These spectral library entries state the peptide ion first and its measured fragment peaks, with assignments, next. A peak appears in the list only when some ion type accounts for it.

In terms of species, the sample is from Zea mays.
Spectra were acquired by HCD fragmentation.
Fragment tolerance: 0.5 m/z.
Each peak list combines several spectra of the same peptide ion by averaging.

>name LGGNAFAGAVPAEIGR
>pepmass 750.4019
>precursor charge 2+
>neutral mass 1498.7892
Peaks
157.2 ... 13 y1-18
175.2 ... 20 y1
232.2 ... 13 y2
325.3 ... 12 b4-17
345.3 ... 18 y3
385.3 ... 12 a5
413.3 ... 16 b5
543.4 ... 11 b6-17
625.4 ... 12 y6-17
642.4 ... 86 y6
643.4 ... 21 y6 iso1
741.6 ... 33 p-18(2+)
812.6 ... 20 y8
869.6 ... 100 y9
870.8 ... 34 y9 iso1
940.6 ... 100 y10
941.6 ... 29 y10 iso1
1087.6 ... 61 y11
1088.8 ... 27 y11 iso1
END
Match probability: 0.99